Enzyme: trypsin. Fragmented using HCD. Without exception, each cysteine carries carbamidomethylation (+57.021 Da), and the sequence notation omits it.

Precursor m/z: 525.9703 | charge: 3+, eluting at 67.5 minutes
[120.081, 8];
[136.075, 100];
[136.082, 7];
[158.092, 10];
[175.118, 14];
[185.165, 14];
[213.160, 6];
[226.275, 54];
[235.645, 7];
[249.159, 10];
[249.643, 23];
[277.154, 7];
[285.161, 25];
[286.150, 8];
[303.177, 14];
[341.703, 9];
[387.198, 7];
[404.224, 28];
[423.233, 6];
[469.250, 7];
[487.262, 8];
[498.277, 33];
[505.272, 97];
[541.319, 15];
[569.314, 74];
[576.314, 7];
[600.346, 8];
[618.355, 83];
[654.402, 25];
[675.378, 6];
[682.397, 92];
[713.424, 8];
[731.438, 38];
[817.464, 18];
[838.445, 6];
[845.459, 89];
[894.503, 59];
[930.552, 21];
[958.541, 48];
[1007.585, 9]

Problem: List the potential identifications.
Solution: RVNQAIYLLTTGAR
Estimated confidence: confident
Alternatives: none

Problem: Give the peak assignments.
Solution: {"y1": 175.118, "y3": 303.177, "y4": 404.224, "y5": 505.272, "y6": 618.355, "y7": 731.438, "y8": 894.503, "y9": 1007.585, "b4": 498.277, "b4(2+)": 249.643, "b5": 569.314, "b5(2+)": 285.161, "b6": 682.397, "b6(2+)": 341.703, "b7": 845.459, "b7(2+)": 423.233, "b8": 958.541, "y1-NH3": 158.092, "y3-NH3": 286.150, "y4-NH3": 387.198, "y5-H2O": 487.262, "y6-H2O": 600.346, "y7-H2O": 713.424, "b2-NH3(2+)": 120.081, "a5": 541.319, "a6": 654.402, "a7": 817.464, "a8": 930.552, "int(IY-CO)": 249.159, "int(IY)": 277.154, "imm. Y": 136.075}

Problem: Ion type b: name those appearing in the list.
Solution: b4, b5, b6, b7 and b8.

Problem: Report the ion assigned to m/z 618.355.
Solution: The identity of the m/z 618.355 peak is y6: the last 6 residues (LTTGAR), charge 1+.